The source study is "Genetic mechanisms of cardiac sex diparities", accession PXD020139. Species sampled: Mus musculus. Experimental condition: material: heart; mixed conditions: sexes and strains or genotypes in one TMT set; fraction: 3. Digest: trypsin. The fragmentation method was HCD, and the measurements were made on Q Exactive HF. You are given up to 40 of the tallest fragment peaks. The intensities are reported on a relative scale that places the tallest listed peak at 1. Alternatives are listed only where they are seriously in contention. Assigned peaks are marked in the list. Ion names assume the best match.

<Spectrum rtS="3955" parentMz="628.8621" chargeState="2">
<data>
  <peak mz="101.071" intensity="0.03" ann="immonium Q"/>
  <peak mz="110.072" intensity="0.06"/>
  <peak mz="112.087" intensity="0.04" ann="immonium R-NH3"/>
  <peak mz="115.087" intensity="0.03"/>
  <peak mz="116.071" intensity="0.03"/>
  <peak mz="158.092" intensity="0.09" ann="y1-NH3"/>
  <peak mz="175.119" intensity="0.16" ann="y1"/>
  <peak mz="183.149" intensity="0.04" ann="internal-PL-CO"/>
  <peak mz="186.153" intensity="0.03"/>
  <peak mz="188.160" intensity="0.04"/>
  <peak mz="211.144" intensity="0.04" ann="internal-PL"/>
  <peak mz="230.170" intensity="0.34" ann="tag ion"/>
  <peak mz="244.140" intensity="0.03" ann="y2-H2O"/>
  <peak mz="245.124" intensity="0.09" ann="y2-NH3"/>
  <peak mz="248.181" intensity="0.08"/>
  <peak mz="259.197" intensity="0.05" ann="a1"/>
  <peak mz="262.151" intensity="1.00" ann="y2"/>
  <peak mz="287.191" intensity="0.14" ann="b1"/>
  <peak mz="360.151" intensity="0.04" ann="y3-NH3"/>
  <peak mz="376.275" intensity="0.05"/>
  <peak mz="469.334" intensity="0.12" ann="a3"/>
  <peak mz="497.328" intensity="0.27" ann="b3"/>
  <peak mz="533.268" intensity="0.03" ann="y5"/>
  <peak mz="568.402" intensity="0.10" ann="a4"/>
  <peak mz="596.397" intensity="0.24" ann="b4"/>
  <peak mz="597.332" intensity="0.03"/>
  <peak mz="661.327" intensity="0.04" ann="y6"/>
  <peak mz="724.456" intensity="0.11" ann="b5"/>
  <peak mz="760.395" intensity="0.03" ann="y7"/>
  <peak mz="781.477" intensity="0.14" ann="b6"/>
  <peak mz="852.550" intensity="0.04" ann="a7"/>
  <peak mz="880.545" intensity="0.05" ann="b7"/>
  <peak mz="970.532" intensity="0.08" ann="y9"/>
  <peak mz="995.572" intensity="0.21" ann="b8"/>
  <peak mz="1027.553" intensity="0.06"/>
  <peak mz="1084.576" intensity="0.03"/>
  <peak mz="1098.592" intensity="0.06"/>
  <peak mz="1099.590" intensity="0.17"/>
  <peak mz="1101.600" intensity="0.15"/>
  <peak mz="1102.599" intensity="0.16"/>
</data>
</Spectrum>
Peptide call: (tmt)-GPLVQGVDSR
Estimated confidence: 99%
Monoisotopic mass: 1255.7087 Da; Precursor mass error: +0.7 ppm; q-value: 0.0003; Source protein: Titin (Ttn, A2ASS6); Taxon: Mus musculus; Observed mass: 1255.710 Da; Order taken from the database: P2-L3